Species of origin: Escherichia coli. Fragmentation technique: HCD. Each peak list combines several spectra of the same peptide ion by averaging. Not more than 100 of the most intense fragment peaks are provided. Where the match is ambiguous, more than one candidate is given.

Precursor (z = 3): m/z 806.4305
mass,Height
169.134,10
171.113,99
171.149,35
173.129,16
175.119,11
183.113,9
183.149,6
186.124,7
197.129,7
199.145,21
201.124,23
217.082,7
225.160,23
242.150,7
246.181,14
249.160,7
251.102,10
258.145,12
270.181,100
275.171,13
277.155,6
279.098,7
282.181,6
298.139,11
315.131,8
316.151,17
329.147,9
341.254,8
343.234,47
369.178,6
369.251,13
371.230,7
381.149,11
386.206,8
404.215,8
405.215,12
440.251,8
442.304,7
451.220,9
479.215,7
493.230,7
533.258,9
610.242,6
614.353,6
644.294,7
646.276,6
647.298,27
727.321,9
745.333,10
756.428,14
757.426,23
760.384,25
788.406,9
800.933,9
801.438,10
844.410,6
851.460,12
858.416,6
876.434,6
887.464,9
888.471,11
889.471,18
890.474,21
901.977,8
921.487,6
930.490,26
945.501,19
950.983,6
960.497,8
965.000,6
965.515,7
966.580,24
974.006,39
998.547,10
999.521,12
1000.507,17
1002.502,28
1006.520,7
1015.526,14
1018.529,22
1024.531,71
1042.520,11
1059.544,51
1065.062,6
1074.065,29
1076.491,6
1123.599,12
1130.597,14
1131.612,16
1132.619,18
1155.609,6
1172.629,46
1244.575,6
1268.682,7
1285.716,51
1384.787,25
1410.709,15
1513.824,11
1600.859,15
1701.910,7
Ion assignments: 275.171 is y2+ +QK, 404.215 is y3+ +E, 533.258 is y4+ +E, 647.298 is y5+ +N, 760.384 is y6+ +L, 171.113 is b2+ +AV, 270.181 is b3+ +V, 369.251 is b4+ +V, 614.353 is b7+ +TSG, 258.145 is y2-NH3+, 386.206 is y3-H2O+, 1042.520 is y8-H2O+, 1155.609 is y9-H2O+, 1268.682 is y10-H2O+, 998.547 is b19-H2O++, 341.254 is a4+, 298.139 is int SEV-H2O, 316.151 is int SEV
Peptide matches:
- AVVVTSGTTSEVLLNK[Carboxymethyl]LNEEQK (99%)
Elemental formula: C103H177N27O39
Theoretical neutral mass: 2416.2697 Da
Bond coverage: 9 of 21
From protein: Glutamate/aspartate import solute-binding protein (gltI, P37902)
Residues: 155-176